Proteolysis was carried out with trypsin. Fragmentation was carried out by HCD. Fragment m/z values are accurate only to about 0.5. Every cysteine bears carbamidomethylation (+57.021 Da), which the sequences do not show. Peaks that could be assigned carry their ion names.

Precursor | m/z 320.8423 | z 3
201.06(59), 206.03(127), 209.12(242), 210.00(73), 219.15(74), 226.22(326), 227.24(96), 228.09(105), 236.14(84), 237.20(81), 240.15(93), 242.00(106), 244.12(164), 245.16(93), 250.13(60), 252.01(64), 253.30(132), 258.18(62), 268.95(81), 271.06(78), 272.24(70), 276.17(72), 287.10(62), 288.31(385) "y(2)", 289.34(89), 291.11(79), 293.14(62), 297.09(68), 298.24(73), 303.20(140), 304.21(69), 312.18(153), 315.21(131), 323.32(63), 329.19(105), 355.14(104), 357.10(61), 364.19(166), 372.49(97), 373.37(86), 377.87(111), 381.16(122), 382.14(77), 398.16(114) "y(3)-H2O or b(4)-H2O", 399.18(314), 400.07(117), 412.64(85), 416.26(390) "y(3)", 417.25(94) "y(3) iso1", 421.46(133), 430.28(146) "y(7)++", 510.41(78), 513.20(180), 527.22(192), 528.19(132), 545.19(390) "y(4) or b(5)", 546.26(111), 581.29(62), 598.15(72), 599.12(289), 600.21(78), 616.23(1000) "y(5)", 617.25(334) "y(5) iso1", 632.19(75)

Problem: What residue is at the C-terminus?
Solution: R, that is, arginine.

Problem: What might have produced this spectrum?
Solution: TDKAEQLR, probability 99%

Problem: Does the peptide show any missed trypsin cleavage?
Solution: Number missed: 1, directly after K3.

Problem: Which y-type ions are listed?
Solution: y2, y3, y5 and y7.

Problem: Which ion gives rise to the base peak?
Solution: The ion y(5) gives the peak at m/z 616.23; it corresponds to the last 5 residues (AEQLR), charge 1+.

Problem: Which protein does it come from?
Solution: S-adenosylmethionine synthase (metK, P54419), residues 387 to 394.